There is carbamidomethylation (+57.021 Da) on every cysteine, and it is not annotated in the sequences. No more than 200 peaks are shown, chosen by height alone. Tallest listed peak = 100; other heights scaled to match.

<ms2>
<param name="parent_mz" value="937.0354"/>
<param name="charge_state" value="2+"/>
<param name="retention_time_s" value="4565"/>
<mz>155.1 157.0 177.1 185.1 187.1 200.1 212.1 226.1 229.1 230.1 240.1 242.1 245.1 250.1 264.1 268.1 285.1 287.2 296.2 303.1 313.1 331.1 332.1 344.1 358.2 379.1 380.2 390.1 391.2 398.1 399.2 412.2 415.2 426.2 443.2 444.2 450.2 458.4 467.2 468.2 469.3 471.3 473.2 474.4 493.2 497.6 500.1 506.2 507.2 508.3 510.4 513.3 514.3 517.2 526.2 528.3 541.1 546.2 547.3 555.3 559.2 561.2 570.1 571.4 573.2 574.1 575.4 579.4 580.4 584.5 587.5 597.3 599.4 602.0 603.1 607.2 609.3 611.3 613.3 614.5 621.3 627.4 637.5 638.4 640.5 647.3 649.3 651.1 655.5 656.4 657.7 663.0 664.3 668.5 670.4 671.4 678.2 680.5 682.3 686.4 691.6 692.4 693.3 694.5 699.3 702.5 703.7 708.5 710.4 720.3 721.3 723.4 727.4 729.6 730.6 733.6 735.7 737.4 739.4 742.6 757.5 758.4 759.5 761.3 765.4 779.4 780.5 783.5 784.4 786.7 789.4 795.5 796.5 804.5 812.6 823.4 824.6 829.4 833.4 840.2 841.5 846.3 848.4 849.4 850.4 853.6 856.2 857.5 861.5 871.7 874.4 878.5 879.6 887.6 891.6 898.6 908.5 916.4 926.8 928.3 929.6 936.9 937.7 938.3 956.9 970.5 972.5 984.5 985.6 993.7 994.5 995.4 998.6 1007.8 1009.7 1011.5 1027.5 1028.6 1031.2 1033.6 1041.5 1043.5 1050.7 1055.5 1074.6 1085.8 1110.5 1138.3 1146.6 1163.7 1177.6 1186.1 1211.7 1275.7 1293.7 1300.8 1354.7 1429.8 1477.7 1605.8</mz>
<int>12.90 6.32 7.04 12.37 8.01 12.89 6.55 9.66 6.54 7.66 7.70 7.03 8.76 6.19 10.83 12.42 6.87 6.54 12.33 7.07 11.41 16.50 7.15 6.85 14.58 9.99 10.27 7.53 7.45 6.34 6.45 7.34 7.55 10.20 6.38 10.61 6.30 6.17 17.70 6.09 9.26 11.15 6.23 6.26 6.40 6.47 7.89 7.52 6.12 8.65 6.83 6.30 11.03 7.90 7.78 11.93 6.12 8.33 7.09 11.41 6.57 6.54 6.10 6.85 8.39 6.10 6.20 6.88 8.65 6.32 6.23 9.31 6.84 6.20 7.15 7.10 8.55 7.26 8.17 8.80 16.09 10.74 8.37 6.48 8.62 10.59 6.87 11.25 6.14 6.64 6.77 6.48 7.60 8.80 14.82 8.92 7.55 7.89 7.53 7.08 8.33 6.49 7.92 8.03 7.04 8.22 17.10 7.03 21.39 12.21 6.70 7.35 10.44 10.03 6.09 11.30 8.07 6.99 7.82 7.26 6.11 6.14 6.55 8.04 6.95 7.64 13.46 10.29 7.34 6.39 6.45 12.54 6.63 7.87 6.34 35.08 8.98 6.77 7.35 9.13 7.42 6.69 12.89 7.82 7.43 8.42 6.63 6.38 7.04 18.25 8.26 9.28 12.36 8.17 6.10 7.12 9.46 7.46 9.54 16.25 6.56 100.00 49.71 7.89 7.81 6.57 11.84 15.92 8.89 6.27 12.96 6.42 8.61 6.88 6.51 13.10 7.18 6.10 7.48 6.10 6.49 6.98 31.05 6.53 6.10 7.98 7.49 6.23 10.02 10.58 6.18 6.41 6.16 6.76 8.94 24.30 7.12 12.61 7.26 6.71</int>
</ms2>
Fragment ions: 155.1 y(1); 268.1 y(2); 467.2 y(4); 580.4 y(5); 727.4 y(6); 1050.7 y(9); 1163.7 y(10); 1300.8 y(11); 651.1 y(11)²⁺; 1429.8 y(12); 879.6 y(15)²⁺; 230.1 b(2); 331.1 b(3); 444.2 b(4); 573.2 b(5); 710.4 b(6); 823.4 b(7); 1033.6 b(9); 1146.6 b(10); 1293.7 b(11); 1477.7 b(13); 1605.8 b(14); 212.1 b(2)-H2O; 313.1 b(3)-H2O; 426.2 b(4)-H2O; 555.3 b(5)-H2O; 693.3 b(6)-NH3; 1275.7 b(11)-H2O; 303.1 a(3); 682.3 a(6); 928.3 p-H2O²⁺; 468.2 y(4) iso1; 824.6 b(7) iso1
Possible identities:
#1 DNTIEHLLPLFLAQLK[Label:13C(6)15N(2)] (confident, 99%)
Theoretical neutral mass: 1872.0600 Da | Error: -2.0 ppm | Backbone bonds with an ion: 14 of 15 | Source protein: Serine/threonine-protein phosphatase 2A 65 kDa regulatory subunit A alpha isoform (PPP2R1A, P30153) | Residues: 359-374 | Order taken from the database: L8-P9

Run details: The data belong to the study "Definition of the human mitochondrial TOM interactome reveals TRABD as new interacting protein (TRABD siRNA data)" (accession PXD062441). The sample was taken from Homo sapiens. Digest: trypsin. Measured on Orbitrap Ascend (HCD). Fragments were measured at unit resolution, so match them within 0.5 m/z.